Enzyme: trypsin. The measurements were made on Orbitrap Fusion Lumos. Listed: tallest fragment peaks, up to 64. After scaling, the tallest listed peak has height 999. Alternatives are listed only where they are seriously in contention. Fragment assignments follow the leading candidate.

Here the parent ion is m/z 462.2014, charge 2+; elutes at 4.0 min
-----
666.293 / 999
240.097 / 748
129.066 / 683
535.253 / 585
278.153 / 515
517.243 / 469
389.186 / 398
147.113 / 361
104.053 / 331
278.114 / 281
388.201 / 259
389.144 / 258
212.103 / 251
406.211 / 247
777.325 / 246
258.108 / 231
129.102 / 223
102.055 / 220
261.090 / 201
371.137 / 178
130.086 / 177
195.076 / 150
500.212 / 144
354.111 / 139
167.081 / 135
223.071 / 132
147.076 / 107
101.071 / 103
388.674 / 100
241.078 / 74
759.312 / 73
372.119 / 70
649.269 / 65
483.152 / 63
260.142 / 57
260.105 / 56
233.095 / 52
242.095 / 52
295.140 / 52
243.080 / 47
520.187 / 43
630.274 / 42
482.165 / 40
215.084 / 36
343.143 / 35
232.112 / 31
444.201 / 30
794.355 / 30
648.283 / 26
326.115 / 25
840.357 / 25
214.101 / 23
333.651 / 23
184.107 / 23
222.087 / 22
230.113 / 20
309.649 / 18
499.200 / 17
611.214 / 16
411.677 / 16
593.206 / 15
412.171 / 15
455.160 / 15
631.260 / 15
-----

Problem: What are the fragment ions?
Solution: 147.113: y1 +K | 278.153: y2 +M | 406.211: y3 +Q | 535.253: y4 +E | 666.293: y5 +M | 333.651: y5²⁺ | 794.355: y6 +Q | 258.108: b2 +EQ | 389.144: b3 +M | 129.102: y1-H2O | 130.086: y1-NH3 | 260.142: y2-H2O | 388.201: y3-H2O | 389.186: y3-NH3 | 517.243: y4-H2O | 648.283: y5-H2O | 649.269: y5-NH3 | 777.325: y6-NH3 | 388.674: y6-H2O²⁺ | 240.097: b2-H2O | 371.137: b3-H2O | 372.119: b3-NH3 | 102.055: a1 | 230.113: a2 | 232.112: int(QM-CO) | 233.095: int(ME-CO) | 243.080: int(ME-H2O) | 260.105: int(QM) | 261.090: int(ME) | 520.187: int(MEQM) | 101.071: Q immonium | 104.053: M immonium

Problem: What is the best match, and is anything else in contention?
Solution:
  EQMEQMK [99%]

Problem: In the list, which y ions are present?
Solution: y1, y2, y3, y4, y5 and y6.